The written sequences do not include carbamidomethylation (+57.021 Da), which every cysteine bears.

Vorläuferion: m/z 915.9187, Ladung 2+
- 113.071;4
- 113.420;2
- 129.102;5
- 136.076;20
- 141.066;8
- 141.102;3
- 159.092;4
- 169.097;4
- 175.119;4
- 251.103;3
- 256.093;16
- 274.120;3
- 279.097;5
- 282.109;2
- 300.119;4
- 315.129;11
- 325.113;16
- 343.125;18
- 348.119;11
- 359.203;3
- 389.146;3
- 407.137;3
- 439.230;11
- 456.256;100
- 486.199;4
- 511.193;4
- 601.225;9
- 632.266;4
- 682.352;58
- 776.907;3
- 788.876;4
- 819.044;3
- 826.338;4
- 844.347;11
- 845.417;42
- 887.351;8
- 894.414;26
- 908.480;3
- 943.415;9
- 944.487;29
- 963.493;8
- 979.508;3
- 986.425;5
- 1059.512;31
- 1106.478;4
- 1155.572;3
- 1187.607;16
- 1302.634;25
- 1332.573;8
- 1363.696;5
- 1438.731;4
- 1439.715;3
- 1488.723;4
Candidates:
- (carb)-PDSWDKDVYPEPPSR (0.90)
Molecular formula: C81H115N21O28; Monoisotopic mass: 1829.8220 Da; Explained intensity: 74%; Bonds covered: 12 of 14; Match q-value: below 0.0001; From protein: NADH dehydrogenase [ubiquinone] 1 beta subcomplex subunit 10 (Ndufb10, Q9DCS9); Position in protein: 2-16; Taxon: Mus musculus; Order taken from the database: P10-E11, P13-S14
Fragment ions:
113.071 → a1
136.076 → immonium Y
141.066 → b1
159.092 → immonium W
175.119 → y1
256.093 → b2
274.120 → int. SW
315.129 → a3
325.113 → b3-H2O
343.125 → b3
359.203 → y3
389.146 → int. DSW
439.230 → y4-NH3
456.256 → y4
511.193 → b4-H2O
682.352 → y6
845.417 → y7
887.351 → b7
944.487 → y8
986.425 → b8
1059.512 → y9
1187.607 → y10
1302.634 → y11
1488.723 → y12

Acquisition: Source organism: Mus musculus. The sample: strain: NIH3T3; material: cell lysate; extract: biotinylated 20(S)-hydroxycholesterol probe pulldown. Proteins were cut into peptides with trypsin. Fragmented by HCD.